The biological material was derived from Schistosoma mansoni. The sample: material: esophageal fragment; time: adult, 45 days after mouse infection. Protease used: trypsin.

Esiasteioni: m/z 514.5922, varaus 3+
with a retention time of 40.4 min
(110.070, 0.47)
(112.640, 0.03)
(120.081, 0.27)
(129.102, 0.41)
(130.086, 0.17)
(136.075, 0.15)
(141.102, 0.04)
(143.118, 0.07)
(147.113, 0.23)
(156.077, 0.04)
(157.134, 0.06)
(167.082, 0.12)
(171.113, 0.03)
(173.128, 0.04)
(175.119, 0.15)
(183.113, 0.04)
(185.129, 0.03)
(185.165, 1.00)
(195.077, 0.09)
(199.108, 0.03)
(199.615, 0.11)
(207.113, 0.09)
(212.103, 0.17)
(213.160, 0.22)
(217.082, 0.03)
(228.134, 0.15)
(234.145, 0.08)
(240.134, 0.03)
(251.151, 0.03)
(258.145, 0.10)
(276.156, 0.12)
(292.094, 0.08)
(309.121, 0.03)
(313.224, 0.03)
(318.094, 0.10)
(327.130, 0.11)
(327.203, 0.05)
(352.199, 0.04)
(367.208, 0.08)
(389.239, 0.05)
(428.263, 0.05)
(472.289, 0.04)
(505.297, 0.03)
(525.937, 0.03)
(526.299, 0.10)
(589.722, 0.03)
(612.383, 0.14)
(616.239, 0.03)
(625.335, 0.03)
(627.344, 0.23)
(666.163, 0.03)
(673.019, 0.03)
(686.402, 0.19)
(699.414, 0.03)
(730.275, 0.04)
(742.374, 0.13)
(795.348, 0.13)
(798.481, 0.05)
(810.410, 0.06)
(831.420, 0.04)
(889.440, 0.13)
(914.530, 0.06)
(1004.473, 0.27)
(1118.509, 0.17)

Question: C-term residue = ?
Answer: Lysine, K.

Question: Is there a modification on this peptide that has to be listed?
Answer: None to report.

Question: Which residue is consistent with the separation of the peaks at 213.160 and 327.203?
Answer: The match is asparagine (N): gap 114.043, residue mass 114.043.

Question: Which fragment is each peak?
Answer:
147.113,y1
276.156,y2
389.239,y3
526.299,y4
627.344,y5
742.374,y6
889.440,y7
1004.473,y8
1118.509,y9
213.160,b2
327.203,b3
129.102,y1-H2O
130.086,y1-NH3
258.145,y2-H2O
185.165,a2
212.103,int. NP
217.082,int. DT
228.134,int. IN
251.151,int. HI
327.130,int. PND
352.199,int. THI
110.070,imm. H
120.081,imm. F

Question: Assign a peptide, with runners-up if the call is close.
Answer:
1. VINPNDFDTHIEK | 99%